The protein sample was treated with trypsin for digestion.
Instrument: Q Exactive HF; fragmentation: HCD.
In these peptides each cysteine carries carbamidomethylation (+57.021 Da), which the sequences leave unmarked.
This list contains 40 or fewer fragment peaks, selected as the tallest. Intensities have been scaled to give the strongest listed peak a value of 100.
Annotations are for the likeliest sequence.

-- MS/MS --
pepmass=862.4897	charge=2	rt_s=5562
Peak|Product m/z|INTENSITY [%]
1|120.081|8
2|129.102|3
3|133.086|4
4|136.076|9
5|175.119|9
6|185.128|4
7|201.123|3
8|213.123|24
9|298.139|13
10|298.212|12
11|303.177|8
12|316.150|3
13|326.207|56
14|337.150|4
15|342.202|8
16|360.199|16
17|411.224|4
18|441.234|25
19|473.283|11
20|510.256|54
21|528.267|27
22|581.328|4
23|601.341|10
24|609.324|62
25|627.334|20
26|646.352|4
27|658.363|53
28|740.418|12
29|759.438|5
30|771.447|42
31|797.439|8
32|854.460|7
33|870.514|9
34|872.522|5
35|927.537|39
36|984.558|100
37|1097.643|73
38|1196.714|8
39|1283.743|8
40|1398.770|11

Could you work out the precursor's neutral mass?
M = (m/z − 1.00728) × 2 = 1722.965 Da.

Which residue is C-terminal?
The residue is arginine (R).

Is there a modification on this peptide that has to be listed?
Yes. Present: acetylation on the N-terminus.

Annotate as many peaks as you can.
y1 175.119, y3 303.177, y4 360.199, y5 473.283, y6 601.341, y7 658.363, y8 771.447, y9 870.514, y10 927.537, y11 984.558, y12 1097.643, y13 1196.714, y14 1283.743, y15 1398.770, b2 213.123, b3 326.207, b4 441.234, b5 528.267, b6 627.334, b7 740.418, b8 797.439, b9 854.460, b5-H2O 510.256, b6-H2O 609.324, a2 185.128, a3 298.212, LDS-H2O internal 298.139, LDS internal 316.150, LLD internal 342.202

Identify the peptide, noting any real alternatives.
{"[+42.0106]-GLLDSVLGGVLGQLGGAR": 0.99}

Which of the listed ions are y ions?
y1, y3, y4, y5, y6, y7, y8, y9, y10, y11, y12, y13, y14 and y15.

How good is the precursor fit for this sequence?
Compared with the calculated m/z (862.4887), the error amounts to +1.2 ppm.